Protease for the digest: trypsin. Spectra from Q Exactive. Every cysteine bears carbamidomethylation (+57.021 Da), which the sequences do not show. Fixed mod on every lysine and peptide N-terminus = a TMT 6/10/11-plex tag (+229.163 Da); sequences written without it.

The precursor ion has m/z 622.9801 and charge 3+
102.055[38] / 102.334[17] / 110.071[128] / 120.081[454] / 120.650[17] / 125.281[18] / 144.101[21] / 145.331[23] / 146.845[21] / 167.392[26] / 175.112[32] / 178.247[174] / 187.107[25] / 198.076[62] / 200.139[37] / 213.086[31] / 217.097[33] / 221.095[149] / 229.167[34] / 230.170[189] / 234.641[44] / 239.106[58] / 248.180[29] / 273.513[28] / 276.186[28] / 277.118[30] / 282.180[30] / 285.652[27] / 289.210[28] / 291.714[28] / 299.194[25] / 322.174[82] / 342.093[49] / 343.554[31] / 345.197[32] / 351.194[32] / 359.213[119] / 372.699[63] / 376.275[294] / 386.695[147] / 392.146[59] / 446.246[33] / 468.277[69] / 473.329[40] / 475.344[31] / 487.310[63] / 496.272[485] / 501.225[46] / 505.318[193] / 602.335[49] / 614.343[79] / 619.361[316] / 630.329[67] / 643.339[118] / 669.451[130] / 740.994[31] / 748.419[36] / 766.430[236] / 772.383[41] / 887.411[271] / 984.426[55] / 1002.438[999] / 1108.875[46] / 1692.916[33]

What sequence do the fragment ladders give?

The neutral mass calculated from the precursor m/z 622.9801 and charge 3+ is 1865.918 Da.

From a start of water plus a proton (19.018), the y ions read from the C-terminal end:
y1 376.275: +357.257 = K(+229.16)
y2 505.318: +129.043 = E
y3 619.361: +114.043 = N
y4 766.430: +147.069 = F
Beyond the last y ion, up to the whole peptide (MH+): 1100.50 = a gap that this step does not resolve

b-ion series, N-terminus onward, starting at 1.007 (a proton):
b1 359.213: +358.206 = E with the terminal +229.16
b2 496.272: +137.059 = H
b3 643.339: +147.067 = F
b4 772.383: +129.044 = a gap consistent with E
b5 887.411: +115.028 = D
b6 1002.438: +115.027 = D

b 1002.438 plus y 766.430 differs from the neutral mass plus two protons by 99.07 = V

From these steps alone: EHF(129.044 Da)DDVFNEK.

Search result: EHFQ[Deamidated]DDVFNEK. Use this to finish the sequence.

129.044 Da is Q[Deamidated], whose residues add up to 129.043.
The peptide's calculated mass is 1865.920 Da.

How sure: high, 99%
Annotation:
- 1002.438: b6
- 496.272: b2
- 120.081: immonium F
- 619.361: y3
- 376.275: y1
- 887.411: b5
- 766.430: y4
- 505.318: y2
- 230.170: tag ion
- 386.695: b4++
- 110.071: immonium H
- 359.213: b1
- 643.339: b3
- 322.174: b3++
- 468.277: a2
- 487.310: y2-H2O
- 392.146: int FQ[Deamidated]D
- 984.426: b6-H2O
- 602.335: y3-NH3
- 772.383: b4
- 102.055: immonium E
- 748.419: y4-H2O
- 277.118: int FQ[Deamidated]